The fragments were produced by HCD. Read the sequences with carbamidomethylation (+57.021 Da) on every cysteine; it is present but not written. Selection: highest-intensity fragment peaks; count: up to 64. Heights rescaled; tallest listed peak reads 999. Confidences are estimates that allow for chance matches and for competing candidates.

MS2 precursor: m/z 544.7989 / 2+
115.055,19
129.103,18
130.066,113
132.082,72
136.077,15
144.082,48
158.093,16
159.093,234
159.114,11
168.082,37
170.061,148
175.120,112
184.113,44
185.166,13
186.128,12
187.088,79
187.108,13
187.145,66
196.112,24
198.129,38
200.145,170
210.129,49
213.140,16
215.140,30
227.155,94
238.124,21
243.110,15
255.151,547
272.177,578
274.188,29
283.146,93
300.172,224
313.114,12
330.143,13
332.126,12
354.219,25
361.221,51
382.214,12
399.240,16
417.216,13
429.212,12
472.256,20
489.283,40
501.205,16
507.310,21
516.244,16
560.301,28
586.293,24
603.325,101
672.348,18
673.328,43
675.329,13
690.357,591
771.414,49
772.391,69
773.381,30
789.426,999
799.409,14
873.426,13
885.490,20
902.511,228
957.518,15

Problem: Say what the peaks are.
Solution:
y1-NH3	158.093
imm. W	159.093
internal-VS-CO	159.114
y1	175.120
internal-VS	187.108
internal-NQ	243.110
a2	272.177
y2	274.188
b2	300.172
internal-SNQ	330.143
y3	361.221
b3	399.240
internal-VSNQ	429.212
y4-NH3	472.256
y4	489.283
y5-NH3	586.293
y5	603.325
y6-H2O	672.348
y6-NH3	673.328
y6	690.357
y7-H2O	771.414
y7	789.426
y8-NH3	885.490
y8	902.511

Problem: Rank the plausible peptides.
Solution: WLVSNQSVR
Reliability: 99%

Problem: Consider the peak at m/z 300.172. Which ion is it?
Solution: That peak, m/z 300.172, is b2: the first 2 residues (WL), charge 1+.

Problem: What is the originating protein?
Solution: Pleckstrin (PLEK, P08567), residues 164 to 172.

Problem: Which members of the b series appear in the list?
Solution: b2 and b3.

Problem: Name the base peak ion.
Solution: Identity of m/z 789.426: y7 - the last 7 residues (VSNQSVR), charge 1+.